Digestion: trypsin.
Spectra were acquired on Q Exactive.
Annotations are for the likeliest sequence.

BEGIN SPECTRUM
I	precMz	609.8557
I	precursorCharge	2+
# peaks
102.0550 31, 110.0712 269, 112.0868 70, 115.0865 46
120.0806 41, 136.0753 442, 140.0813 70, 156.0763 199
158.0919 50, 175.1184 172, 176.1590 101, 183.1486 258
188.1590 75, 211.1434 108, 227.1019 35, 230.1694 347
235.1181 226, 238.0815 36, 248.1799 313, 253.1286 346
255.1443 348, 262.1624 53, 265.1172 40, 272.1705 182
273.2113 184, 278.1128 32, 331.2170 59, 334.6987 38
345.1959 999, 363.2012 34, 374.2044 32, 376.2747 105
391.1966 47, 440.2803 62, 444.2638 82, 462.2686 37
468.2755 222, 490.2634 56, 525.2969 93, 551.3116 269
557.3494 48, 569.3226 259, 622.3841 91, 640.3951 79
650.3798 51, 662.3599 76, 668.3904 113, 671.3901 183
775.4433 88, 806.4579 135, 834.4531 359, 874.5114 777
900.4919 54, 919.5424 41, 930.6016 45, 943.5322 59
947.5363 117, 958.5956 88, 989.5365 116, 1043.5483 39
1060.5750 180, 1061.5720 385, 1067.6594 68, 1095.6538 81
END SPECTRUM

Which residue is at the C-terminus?
Arginine (R).

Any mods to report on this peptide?
Yes. To report: a TMT 6/10/11-plex tag on the N-terminus and deamidation on N1.

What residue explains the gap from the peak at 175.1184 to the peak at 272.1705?
A difference of 97.0521 is observed; it matches proline (P), residue mass 97.0528.

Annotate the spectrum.
imm(R-NH3) 112.09
imm(Y) 136.08
y1-NH3 158.09
y1 175.12
int(IP-CO) 183.15
int(IP) 211.14
cleaved tag 230.17
y2-NH3 255.14
y2 272.17
int(GGY) 278.11
b1 345.20
int(YIP) 374.20
int(IGGY) 391.20
b2 444.26
b3 557.35
y6 662.36
b5 671.39
y7 775.44
a6 806.46
b6 834.45
y8 874.51
a7 919.54
b7 947.54

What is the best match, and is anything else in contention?
* (tmt)-N(deam)VIGGYIPR 99%

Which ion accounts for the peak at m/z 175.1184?
What appears at m/z 175.1184 is y1, namely the last residue (R), charge 1+.

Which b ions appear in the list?
b1, b2, b3, b5, b6 and b7.

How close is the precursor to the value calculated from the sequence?
We calculate m/z 609.8558, so the error is -0.2 ppm.